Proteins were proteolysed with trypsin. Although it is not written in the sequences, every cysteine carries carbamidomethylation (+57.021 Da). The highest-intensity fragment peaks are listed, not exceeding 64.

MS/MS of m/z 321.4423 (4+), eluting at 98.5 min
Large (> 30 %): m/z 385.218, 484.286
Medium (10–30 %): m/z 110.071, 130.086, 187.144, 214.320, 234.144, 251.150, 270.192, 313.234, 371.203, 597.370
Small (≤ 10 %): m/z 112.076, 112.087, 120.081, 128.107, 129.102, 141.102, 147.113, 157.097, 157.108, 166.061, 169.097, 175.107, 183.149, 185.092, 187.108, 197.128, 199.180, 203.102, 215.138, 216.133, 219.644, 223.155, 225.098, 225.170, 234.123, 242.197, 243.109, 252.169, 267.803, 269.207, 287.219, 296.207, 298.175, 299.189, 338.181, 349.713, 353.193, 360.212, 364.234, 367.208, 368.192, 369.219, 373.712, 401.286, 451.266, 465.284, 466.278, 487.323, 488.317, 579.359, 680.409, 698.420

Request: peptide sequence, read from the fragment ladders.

Precursor record: m/z 321.4423 | charge 4+ | neutral mass 1281.740 Da.

y ions read from the C-terminal end; the starting point is water plus a proton (19.018):
y1 147.113: +128.095 = K
y2 234.144: +87.031 = S
y3 371.203: +137.059 = H
y5 597.370: +226.167 = maybe L/I + L/I
y6 698.420: +101.050 = T
Final y -> MH+: 584.33 = a gap, left open

The b series is read from the N-terminus and starts from a proton (1.007):
b2 270.192: +269.185 = a gap, perhaps L/I + R
b3 385.218: +115.026 = D
b4 484.286: +99.068 = V

b 484.286 plus y 698.420 differs from the neutral mass plus two protons by 101.05 = T

Putting the steps together: {269.185}DVTT{226.167}HSK. This is not a full sequence.

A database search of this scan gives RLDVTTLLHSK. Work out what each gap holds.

RL weighs 269.185, for the gap of 269.185.
LL weighs 226.168, for the gap of 226.167.
Calculated mass 1281.740 Da; observed 1281.740 Da.

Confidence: 0.99
Peaks accounted for: immonium H = 110.071, immonium R-NH3 = 112.087, y1-H2O = 129.102, y1-NH3 = 130.086, y1 = 147.113, internal TT-CO = 175.107, internal TT-H2O = 185.092, internal TL-CO = 187.144, internal TL-H2O = 197.128, internal TT = 203.102, internal TL = 215.138, y2-H2O = 216.133, internal LH-CO = 223.155, internal HS = 225.098, y2 = 234.144, a2 = 242.197, internal LH = 251.150, b2 = 270.192, y5^2 = 299.189, internal LHS = 338.181, y6^2 = 349.713, y3-H2O = 353.193, internal LLH = 364.234, b3-H2O = 367.208, b3-NH3 = 368.192, y3 = 371.203, b3 = 385.218, internal LLHS = 451.266, internal TLLH = 465.284, b4-H2O = 466.278, b4 = 484.286, y5-H2O = 579.359, y5 = 597.370, y6-H2O = 680.409, y6 = 698.420